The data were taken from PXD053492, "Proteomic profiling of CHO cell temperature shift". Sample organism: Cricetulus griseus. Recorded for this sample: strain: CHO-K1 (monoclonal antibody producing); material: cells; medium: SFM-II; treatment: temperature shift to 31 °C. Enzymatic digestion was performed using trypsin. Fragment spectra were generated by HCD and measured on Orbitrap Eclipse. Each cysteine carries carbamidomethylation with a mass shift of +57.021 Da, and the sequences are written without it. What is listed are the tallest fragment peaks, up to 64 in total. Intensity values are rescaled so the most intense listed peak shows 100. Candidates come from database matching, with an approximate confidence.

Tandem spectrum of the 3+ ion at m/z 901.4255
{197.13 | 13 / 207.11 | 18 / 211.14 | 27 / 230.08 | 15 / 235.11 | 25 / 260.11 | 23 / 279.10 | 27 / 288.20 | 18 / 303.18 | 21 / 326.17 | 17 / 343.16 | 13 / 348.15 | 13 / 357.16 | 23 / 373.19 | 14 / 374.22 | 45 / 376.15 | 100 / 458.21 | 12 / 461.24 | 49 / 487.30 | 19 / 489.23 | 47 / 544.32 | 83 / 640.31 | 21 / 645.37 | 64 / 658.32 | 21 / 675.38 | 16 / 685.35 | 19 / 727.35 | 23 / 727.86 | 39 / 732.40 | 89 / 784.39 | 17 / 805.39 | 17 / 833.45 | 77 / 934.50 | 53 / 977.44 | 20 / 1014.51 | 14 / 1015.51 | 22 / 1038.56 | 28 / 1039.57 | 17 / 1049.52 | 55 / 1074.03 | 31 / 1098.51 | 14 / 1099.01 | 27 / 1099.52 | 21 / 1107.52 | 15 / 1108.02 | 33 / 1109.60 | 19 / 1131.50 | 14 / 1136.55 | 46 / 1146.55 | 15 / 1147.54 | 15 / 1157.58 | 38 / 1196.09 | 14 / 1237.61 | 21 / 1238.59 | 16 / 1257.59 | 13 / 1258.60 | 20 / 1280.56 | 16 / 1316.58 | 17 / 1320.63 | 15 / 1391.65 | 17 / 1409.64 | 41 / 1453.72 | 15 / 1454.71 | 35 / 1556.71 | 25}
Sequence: YDPIPVCTSLFGDTSDTTSTGLAQR (confident)
Formula: C115H180N30O43S
Matched intensity: 64%
Bonds covered: 17 of 24
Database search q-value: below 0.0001
Species: Cricetulus griseus
Order not shown by the fragments: Y1-D2, P5-V6, C7-L10, G12-D13, Q24-R25
Fragment matches: 197.13 [int PV], 211.14 [int PI], 260.11 [int VC], 279.10 [b2], 303.18 [y2], 326.17 [int DPI], 348.15 [a3], 357.16 [int PVC], 374.22 [y3], 376.15 [b3], 461.24 [a4], 487.30 [y4], 489.23 [b4], 544.32 [y5], 645.37 [y6], 658.32 [int PVCTSL], 685.35 [b6], 732.40 [y7], 833.45 [y8], 934.50 [y9], 1049.52 [y10], 1098.51 [y21-H2O(2+)], 1099.01 [y21-NH3(2+)], 1107.52 [y21(2+)], 1108.02 [y21(2+)+i], 1136.55 [y11], 1146.55 [b10], 1237.61 [y12], 1391.65 [y14-H2O], 1409.64 [y14], 1556.71 [y15]